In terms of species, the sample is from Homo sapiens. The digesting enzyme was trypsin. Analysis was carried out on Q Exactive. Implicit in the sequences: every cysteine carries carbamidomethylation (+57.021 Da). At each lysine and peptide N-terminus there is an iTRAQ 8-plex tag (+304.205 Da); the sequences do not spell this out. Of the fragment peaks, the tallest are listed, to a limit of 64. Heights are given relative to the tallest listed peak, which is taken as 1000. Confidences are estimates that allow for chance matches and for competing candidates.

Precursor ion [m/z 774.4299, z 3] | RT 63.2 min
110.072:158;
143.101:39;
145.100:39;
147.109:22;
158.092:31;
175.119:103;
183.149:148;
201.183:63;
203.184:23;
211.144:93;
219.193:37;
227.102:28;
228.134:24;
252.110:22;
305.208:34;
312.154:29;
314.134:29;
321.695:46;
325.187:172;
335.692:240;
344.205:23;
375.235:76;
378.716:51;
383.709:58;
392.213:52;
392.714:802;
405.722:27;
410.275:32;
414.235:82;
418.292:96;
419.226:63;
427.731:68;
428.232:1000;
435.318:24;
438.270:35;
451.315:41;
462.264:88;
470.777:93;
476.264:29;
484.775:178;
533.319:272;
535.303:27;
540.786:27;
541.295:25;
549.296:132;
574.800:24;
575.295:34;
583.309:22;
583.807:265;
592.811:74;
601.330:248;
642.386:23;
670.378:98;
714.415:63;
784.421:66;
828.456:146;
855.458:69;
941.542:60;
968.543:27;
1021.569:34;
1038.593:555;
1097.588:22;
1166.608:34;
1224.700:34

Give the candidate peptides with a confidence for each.
1. LDHNALESVPLNLPESLR [high]

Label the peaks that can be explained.
110.072 is Imm-H, 158.092 is y1-NH3, 175.119 is y1, 183.149 is internal-PL-CO, 211.144 is internal-PL, 227.102 is internal-PE, 228.134 is internal-LN, 252.110 is internal-HN, 314.134 is internal-PES, 325.187 is internal-PLN, 335.692 is b3 2+, 375.235 is y3, 383.709 is b4-H2O 2+, 392.714 is b4 2+, 405.722 is y7-H2O 2+, 418.292 is b1, 419.226 is b5-H2O 2+, 428.232 is b5 2+, 438.270 is internal-PLNL, 462.264 is y8-H2O 2+, 476.264 is b6-NH3 2+, 484.775 is b6 2+, 533.319 is b2, 540.786 is b7-NH3 2+, 549.296 is b7 2+, 583.309 is y5-H2O, 583.807 is b8-H2O 2+, 592.811 is b8 2+, 601.330 is y5, 642.386 is a3, 670.378 is b3, 714.415 is y6, 784.421 is b4, 828.456 is y7, 855.458 is b5, 941.542 is y8, 968.543 is b6, 1021.569 is y9-NH3, 1038.593 is y9, 1097.588 is b7, 1166.608 is b8-H2O, 1224.700 is y11

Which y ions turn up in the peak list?
y1, y3, y5, y6, y7, y8, y9 and y11.

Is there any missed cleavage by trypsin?
None were missed.